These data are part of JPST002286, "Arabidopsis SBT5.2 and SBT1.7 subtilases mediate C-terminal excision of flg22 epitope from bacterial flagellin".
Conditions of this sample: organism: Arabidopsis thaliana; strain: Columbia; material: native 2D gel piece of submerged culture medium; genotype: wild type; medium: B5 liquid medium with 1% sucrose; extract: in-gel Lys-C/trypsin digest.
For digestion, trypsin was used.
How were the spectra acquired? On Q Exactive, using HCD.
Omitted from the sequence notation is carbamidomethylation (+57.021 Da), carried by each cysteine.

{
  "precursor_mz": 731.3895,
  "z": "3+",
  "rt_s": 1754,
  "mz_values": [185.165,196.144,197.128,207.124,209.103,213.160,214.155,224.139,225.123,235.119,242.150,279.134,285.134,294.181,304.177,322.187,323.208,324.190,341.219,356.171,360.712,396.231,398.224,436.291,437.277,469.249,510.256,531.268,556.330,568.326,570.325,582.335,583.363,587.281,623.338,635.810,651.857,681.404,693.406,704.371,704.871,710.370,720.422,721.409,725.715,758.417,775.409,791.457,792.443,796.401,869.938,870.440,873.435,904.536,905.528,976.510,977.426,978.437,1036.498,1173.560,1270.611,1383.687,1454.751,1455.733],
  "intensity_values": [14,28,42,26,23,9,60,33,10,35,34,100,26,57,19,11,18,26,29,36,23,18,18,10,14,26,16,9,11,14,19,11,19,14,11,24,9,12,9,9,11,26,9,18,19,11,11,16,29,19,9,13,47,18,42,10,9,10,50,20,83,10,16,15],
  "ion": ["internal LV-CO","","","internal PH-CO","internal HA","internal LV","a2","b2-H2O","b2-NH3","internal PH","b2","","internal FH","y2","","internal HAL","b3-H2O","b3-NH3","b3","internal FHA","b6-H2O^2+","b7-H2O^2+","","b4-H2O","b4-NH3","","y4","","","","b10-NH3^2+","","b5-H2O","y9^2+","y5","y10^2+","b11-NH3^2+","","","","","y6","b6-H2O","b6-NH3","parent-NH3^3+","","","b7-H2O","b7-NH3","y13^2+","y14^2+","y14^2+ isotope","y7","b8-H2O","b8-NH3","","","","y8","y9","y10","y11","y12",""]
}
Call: QLVLFHALPHYYSLSEFK - firm, 99%
Modifications: none
Molecular formula: C107H154N24O26
Theoretical neutral mass: 2191.1466 Da
Precursor error: +0.0 ppm
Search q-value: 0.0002
Neutral mass: 2191.147 Da
Residues the ladder does not order: Q1-L2, S15-E16, F17-K18